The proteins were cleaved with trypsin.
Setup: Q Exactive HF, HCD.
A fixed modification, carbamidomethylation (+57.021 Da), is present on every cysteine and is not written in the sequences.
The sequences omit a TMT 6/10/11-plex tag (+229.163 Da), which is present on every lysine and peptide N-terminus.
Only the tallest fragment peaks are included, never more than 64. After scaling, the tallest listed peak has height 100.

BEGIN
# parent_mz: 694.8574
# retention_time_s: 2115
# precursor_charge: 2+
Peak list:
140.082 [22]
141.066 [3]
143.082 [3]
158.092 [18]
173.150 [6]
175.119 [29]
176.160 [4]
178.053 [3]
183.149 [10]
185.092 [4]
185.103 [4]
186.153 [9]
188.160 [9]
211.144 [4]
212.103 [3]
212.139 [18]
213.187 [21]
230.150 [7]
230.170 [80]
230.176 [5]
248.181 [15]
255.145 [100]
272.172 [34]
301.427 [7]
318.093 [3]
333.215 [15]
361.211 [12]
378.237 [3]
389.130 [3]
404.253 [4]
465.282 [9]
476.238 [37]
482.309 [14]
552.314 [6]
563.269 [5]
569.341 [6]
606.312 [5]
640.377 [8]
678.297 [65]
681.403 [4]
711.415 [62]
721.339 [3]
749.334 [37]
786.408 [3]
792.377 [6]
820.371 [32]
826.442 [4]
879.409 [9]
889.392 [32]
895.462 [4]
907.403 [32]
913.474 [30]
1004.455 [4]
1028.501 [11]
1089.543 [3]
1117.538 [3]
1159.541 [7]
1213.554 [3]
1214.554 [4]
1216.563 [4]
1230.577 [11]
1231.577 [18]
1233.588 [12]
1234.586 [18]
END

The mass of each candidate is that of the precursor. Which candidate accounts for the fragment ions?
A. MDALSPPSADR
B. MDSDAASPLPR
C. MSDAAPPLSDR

Choice B, MDSDAASPLPR.

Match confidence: 99%
Marked peaks:
- y(1), 175.119
- y(2), 272.172
- y(4), 482.309
- y(5), 569.341
- y(6), 640.377
- y(7), 711.415
- y(8), 826.442
- y(9), 913.474
- y(10), 1028.501
- b(1), 361.211
- b(2), 476.238
- b(3), 563.269
- b(4), 678.297
- b(5), 749.334
- b(6), 820.371
- b(7), 907.403
- b(8), 1004.455
- b(9), 1117.538
- y(1)-NH3, 158.092
- y(2)-NH3, 255.145
- y(4)-NH3, 465.282
- y(5)-NH3, 552.314
- y(9)-H2O, 895.462
- b(7)-H2O, 889.392
- a(1), 333.215
- a(5), 721.339
- a(6), 792.377
- a(7), 879.409
- a(9), 1089.543
- AA internal, 143.082
- PL-CO internal, 183.149
- SP internal, 185.092
- PL internal, 211.144
- DSD internal, 318.093
- DSDA internal, 389.130
- whole tag, 230.170